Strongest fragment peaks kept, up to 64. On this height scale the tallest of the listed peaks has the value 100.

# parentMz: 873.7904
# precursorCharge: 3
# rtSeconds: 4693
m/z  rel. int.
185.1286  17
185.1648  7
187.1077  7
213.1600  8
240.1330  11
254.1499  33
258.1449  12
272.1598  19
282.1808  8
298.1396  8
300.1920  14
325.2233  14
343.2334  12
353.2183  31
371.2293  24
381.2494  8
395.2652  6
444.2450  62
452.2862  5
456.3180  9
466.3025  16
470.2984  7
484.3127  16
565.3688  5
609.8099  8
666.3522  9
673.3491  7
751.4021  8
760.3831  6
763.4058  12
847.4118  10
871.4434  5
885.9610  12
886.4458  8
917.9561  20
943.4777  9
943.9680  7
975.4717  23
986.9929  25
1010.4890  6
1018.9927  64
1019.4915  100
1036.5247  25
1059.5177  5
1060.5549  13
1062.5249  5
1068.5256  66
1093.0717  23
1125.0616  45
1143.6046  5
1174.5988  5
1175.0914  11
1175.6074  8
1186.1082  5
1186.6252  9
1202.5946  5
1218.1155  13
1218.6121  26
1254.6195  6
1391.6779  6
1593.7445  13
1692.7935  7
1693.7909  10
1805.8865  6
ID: LASVLVSDWM[Oxidation]AVIRSQSSTQPAEK
Confidence in the match: high, 99%
Modifications: oxidation on M10; Formula: C113H187N31O38S; Calculated monoisotopic mass: 2618.3374 Da; Backbone bonds with an ion: 14 of 23
Matched peaks:
| m/z | ion |
|---|---|
| 444.25 | y4+ |
| 673.35 | y6+ |
| 760.38 | y7+ |
| 847.41 | y8+ |
| 975.47 | y9+ |
| 1218.61 | y11+ |
| 609.81 | y11++ |
| 666.35 | y12++ |
| 751.40 | y14++ |
| 917.96 | y16++ |
| 1018.99 | y18++ |
| 1068.53 | y19++ |
| 1125.06 | y20++ |
| 1174.60 | y21++ |
| 1218.12 | y22++ |
| 185.13 | b2+ |
| 272.16 | b3+ |
| 371.23 | b4+ |
| 484.31 | b5+ |
| 258.14 | y2-H2O+ |
| 885.96 | y16-CH4SO++ |
| 986.99 | y18-CH4SO++ |
| 1010.49 | y18-NH3++ |
| 1036.52 | y19-CH4SO++ |
| 1059.52 | y19-H2O++ |
| 1093.07 | y20-CH4SO++ |
| 1186.11 | y22-CH4SO++ |
| 254.15 | b3-H2O+ |
| 353.22 | b4-H2O+ |
| 466.30 | b5-H2O+ |
| 565.37 | b6-H2O+ |
| 343.23 | a4+ |
| 456.32 | a5+ |
| 185.16 | internal VL-CO |
| 187.11 | internal SV |
| 213.16 | internal VL |
| 282.18 | internal SVL-H2O |
| 298.14 | internal PAE |
| 300.19 | internal SVL |
| 1019.49 | y18++ isotope |
| 1175.09 | y21++ isotope |

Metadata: The sample was taken from Homo sapiens. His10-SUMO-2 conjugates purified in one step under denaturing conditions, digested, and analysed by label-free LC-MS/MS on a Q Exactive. Recorded for this sample: strain: U2OS; treatment: hydroxyurea; time: 2 h; extract: His10-SUMO-2 conjugate purification (denaturing). Digest: trypsin. For these spectra the fragmentation method was HCD.